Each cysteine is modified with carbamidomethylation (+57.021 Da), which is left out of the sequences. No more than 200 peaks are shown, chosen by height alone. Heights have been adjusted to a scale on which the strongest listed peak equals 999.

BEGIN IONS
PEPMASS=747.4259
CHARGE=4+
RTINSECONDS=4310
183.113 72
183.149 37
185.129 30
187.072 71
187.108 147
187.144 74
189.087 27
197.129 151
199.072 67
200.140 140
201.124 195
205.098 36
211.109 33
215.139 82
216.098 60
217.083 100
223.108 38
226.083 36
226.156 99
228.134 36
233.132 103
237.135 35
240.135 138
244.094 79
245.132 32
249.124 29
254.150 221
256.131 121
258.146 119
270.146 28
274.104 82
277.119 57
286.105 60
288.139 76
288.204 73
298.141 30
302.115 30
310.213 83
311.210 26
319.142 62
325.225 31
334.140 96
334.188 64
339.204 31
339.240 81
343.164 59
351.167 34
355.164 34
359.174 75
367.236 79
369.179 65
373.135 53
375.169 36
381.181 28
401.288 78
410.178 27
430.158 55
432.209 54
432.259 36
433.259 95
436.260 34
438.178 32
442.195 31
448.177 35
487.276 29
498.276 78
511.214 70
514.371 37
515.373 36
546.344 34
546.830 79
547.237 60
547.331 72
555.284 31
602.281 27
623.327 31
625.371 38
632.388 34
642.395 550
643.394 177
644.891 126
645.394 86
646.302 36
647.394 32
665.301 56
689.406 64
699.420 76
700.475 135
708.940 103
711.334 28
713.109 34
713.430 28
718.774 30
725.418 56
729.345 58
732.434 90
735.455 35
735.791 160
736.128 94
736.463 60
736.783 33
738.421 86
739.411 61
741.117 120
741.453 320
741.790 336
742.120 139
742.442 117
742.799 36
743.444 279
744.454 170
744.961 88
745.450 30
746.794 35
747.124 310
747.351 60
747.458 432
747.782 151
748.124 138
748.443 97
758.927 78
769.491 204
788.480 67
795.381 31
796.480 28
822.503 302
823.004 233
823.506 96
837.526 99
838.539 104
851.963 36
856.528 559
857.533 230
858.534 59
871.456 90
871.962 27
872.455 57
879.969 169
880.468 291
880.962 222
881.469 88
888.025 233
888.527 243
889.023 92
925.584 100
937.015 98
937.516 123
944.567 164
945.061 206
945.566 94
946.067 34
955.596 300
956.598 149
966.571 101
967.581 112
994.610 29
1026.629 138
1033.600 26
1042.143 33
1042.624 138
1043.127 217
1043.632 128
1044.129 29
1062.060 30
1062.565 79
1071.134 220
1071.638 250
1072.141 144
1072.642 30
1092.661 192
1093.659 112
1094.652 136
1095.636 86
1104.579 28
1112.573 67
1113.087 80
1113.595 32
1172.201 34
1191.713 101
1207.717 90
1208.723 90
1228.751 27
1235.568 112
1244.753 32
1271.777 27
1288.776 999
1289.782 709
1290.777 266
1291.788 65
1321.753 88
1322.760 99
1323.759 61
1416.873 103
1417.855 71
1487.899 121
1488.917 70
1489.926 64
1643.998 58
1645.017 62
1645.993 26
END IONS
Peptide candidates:
1) VSSSEGVTVGPVLMGVAKPVHVLTPIASVR (0.99)
Formula: C133H228N36O39S; Theoretical neutral mass: 2985.6685 Da; Measured neutral mass: 2985.674 Da; Residues whose order the peaks leave open: V1-S2, S3-G6, T8-V9, P11-V12, G15-V16, P25-I26, A27-R30
Peak annotations: 1288.776 y12; 1289.782 y12 isotope; 856.528 y8; 642.395 y6; 822.503 y16(2+); 955.596 y9; 743.444 y7; 1290.777 y12 2nd isotope; 1071.638 y21(2+) isotope; 888.527 y17(2+) isotope; 823.004 y16(2+) isotope; 888.025 y17(2+); 857.533 y8 isotope; 254.150 int(VGP); 1071.134 y21(2+); 1043.127 y20(2+) isotope; 945.061 y18(2+) isotope; 201.124 int(VT); 1092.661 y10; 643.394 y6 isotope; 944.567 y18(2+); 197.129 int(PV); 956.598 y9 isotope; 187.108 b2; 1072.141 y21(2+) 2nd isotope; 200.140 int(AK); 1042.624 y20(2+); 240.135 int(GVT-H2O); 1043.632 y20(2+) 2nd isotope; 644.891 y12(2+); 256.131 b3-H2O; 1487.899 y14; 258.146 int(GVT); 1093.659 y10 isotope; 1416.873 y13; 708.940 y13(2+); 1191.713 y11; 217.083 int(SE); 226.156 int(KP); 823.506 y16(2+) 2nd isotope; 433.259 int(PVHV); 945.566 y18(2+) 2nd isotope; 889.023 y17(2+) 2nd isotope; 645.394 y12(2+) isotope; 310.213 int(PVL); 215.139 int(LT); 274.104 int(SEG); 546.830 y10(2+); 367.236 int(GPVL); 498.276 int(PVLMG); 288.139 int(MGV); 359.174 int(MGVA); 187.144 int(LT-CO); 547.331 y10(2+) isotope; 183.113 int(VT-H2O); 187.072 int(EG); 199.072 int(SE-H2O); 1291.788 y12 3rd isotope; 334.188 int(PVH); 547.237 b6; 858.534 y8 2nd isotope; 343.164 b4-H2O; 1643.998 y16; 729.345 b8-H2O; 625.371 y6-NH3; 432.259 y4; 228.134 int(GVA); 646.302 b7; 735.455 y14-H2O(2+); 237.135 int(VH); 546.344 int(PVHVL); 946.067 y18(2+) 3rd isotope; 245.132 int(LM); 325.225 int(KPV); 185.129 int(IA); 1072.642 y21(2+) 3rd isotope; 1044.129 y20(2+) 3rd isotope; 189.087 int(SE-CO)

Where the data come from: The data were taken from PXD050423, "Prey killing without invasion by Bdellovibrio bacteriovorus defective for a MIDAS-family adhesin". Sample conditions: organism: Escherichia coli prey with Bdellovibrio bacteriovorus predator; strain: B. bacteriovorus HD100 Δbd0875 on E. coli S17-1; material: empty bdelloplasts enriched by Percoll gradient; genotype: predator deletion of bd0875 (MIDAS adhesin). Enzyme used for proteolysis: trypsin. Instrument used: Q Exactive. Fragmentation used: HCD.